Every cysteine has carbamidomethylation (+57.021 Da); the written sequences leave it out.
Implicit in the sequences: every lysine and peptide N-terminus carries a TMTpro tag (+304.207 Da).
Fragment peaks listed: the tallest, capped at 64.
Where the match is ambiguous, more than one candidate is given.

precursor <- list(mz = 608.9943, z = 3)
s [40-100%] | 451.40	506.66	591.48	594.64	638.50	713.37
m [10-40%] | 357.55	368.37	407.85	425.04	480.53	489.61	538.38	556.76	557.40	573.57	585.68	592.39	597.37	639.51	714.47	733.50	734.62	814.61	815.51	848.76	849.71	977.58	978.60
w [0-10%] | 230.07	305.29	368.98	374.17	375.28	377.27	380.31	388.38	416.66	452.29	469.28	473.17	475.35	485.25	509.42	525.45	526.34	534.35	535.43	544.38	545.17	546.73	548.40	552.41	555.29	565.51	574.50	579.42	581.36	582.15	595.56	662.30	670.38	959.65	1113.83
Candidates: {"GYIPIYTPFFM[Oxidation]R": "almost certain"}
Mass error: +0.3 ppm | Intensity explained: 60% | Cleavages seen: 7 of 11 | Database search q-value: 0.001 | Protein match: Serine--tRNA ligase, cytoplasmic (SARS1, P49591) | Species: Homo sapiens | Precursor neutral mass: 1823.961 Da
Fragment assignments:
| m/z | ion |
|---|---|
| 305.29 | y2-NH3 |
| 357.55 | y5^2 |
| 368.37 | b4^2 |
| 407.85 | y6^2 |
| 425.04 | b5^2 |
| 451.40 | y3-H2O |
| 469.28 | y3 |
| 480.53 | y7-H2O^2 |
| 489.61 | y7^2 |
| 506.66 | b6^2 |
| 525.45 | b2 |
| 556.76 | b7^2 |
| 594.64 | y9^2 |
| 638.50 | b3 |
| 639.51 | b3 isotope |
| 713.37 | y5 |
| 814.61 | y6 |
| 815.51 | y6 isotope |
| 848.76 | b5 |
| 849.71 | b5 isotope |
| 977.58 | y7 |

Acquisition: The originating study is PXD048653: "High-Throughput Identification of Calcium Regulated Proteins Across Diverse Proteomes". The sample derives from Homo sapiens. Sample conditions: strain: HEK293T; material: cell lysate, soluble fraction after heating; treatment: thermal gradient 42-62 °C (PISA). Enzyme: trypsin. The fragmentation method was CID, and the measurements were made on Orbitrap Eclipse. Low-resolution MS/MS; allow 0.5 m/z on fragment masses.